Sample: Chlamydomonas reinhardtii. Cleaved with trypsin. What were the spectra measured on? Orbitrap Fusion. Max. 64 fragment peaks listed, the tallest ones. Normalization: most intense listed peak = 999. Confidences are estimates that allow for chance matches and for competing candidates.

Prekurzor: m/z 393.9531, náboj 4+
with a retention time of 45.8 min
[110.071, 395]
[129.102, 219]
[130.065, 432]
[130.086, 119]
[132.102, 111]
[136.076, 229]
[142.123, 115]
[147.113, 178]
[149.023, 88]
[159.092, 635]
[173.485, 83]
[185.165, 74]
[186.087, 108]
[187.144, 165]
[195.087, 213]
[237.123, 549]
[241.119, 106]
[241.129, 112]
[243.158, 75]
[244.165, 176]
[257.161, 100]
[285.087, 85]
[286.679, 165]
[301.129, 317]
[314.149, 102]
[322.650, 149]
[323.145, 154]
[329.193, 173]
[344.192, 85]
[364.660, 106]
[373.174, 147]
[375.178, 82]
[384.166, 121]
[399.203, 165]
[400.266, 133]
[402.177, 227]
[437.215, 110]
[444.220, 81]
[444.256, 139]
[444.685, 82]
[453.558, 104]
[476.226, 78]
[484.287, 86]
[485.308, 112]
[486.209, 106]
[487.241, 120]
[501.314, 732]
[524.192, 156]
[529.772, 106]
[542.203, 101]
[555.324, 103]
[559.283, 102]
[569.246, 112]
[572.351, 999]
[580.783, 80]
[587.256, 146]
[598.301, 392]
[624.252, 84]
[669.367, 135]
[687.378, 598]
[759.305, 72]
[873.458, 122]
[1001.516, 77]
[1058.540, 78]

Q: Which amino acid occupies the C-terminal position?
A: K, that is, lysine.

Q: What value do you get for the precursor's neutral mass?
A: First m/z − 1.00728, then × 4: 1571.783 Da.

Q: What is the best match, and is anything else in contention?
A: LTYHGQWDATRPK 99%

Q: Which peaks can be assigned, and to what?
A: 147.113 [y1], 244.165 [y2], 400.266 [y3], 501.314 [y4], 572.351 [y5], 286.679 [y5++], 687.378 [y6], 344.192 [y6++], 873.458 [y7], 1001.516 [y8], 1058.540 [y9], 529.772 [y9++], 598.301 [y10++], 399.203 [y10+++], 453.558 [y11+++], 487.241 [y12+++], 129.102 [y1-H2O], 130.086 [y1-NH3], 484.287 [y4-NH3], 555.324 [y5-NH3], 669.367 [y6-H2O], 187.144 [a2], 186.087 [int GQ], 195.087 [int HG], 301.129 [int YH], 323.145 [int HGQ], 329.193 [int ATR], 384.166 [int TYH-H2O], 402.177 [int TYH], 444.220 [int DATR], 486.209 [int YHGQ], 110.071 [immonium H], 136.076 [immonium Y], 159.092 [immonium W]